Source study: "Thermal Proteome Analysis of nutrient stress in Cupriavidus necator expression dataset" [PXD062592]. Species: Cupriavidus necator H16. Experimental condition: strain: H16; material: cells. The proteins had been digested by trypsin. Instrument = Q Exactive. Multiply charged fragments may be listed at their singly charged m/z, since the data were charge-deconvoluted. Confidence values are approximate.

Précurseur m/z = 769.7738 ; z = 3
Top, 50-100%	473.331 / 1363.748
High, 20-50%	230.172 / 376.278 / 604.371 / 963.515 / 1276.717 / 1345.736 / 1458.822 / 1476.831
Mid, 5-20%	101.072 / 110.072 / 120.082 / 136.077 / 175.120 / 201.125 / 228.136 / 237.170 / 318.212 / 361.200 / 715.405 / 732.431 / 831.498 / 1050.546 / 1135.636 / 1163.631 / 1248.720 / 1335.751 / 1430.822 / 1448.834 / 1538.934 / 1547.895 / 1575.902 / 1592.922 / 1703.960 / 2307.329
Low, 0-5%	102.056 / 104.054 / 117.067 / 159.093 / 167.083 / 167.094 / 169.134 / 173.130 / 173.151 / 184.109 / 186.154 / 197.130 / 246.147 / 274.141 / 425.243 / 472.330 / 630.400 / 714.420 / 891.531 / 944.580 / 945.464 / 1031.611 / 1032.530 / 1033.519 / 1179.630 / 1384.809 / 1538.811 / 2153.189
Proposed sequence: [+229.1629]-YLRGEDSLLSIVQMPK[+229.1629] (99%)
Molecular formula: C98[13C]8H177N23[15N]2O29S | Backbone bonds with an ion: 10 of 15 | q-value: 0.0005 | Protein: N5-carboxyaminoimidazole ribonucleotide mutase (purE, Q0KE52) | Position in protein: 96-111 | Species: Cupriavidus necator | Observed mass: 2306.300 Da | Residues whose order the peaks leave open: Y1-D6
Matched peaks: 101.072 -> imm Q | 102.056 -> imm E | 104.054 -> imm M | 136.077 -> imm Y | 173.130 -> SL-CO internal | 201.125 -> SL internal | 228.136 -> VQ internal | 230.172 -> tag ion | 237.170 -> y2²⁺ | 376.278 -> y1 | 473.331 -> y2 | 604.371 -> y3 | 714.420 -> y4-H2O | 715.405 -> y4-NH3 | 732.431 -> y4 | 831.498 -> y5 | 944.580 -> y6 | 963.515 -> b6 | 1031.611 -> y7 | 1032.530 -> b7-H2O | 1033.519 -> b7-NH3 | 1050.546 -> b7 | 1135.636 -> a8 | 1163.631 -> b8 | 1248.720 -> a9 | 1276.717 -> b9 | 1335.751 -> a10 | 1345.736 -> b10-H2O | 1363.748 -> b10 | 1448.834 -> a11 | 1458.822 -> b11-H2O | 1476.831 -> b11 | 1575.902 -> b12 | 1703.960 -> b13 | 2307.329 -> precursor